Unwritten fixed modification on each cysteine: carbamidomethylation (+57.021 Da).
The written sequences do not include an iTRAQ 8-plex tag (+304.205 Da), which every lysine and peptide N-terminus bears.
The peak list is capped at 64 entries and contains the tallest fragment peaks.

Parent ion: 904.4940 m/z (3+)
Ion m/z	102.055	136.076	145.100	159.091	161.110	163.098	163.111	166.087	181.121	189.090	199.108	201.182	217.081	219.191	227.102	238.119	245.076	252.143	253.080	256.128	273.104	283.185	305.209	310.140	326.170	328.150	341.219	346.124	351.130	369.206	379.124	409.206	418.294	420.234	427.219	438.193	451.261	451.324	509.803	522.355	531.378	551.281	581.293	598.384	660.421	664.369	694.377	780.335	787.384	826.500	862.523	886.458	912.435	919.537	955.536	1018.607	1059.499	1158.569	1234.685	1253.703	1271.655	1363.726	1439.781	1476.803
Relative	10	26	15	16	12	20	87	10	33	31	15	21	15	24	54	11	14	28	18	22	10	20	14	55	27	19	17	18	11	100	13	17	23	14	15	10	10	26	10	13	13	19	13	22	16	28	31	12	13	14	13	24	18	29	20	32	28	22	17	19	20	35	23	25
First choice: LLETTGVTDELPEVPSAIPETVP
Posterior probability: 0.90
Molecular formula: C114[13C]7H199N26[15N]O42
Precursor error: +4.8 ppm
Intensity explained: 16%
Bonds covered: 9 of 22
Measured neutral mass: 2710.460 Da
Termini: one end was not made by the enzyme
Order not shown by the fragments: T8-D9, P12-P23
Peaks accounted for: 1363.726 -> b_10, 1018.607 -> b_7, 919.537 -> b_6, 1476.803 -> b_11, 418.294 -> b_1, 1234.685 -> b_9, 660.421 -> b_3, 427.219 -> y_4-H2O, 531.378 -> b_2, 862.523 -> b_5, 102.055 -> immonium E

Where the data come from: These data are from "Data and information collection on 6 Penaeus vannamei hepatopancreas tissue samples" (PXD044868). Source species: Penaeus vannamei. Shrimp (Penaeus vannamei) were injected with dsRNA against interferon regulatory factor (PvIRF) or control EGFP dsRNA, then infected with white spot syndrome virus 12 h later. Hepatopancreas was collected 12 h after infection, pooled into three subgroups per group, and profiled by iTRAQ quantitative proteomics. Recorded for this sample: material: hepatopancreas; treatment: white spot syndrome virus infection; time: 12 h post infection. enzyme=trypsin. Mass spectrometer: Q Exactive HF.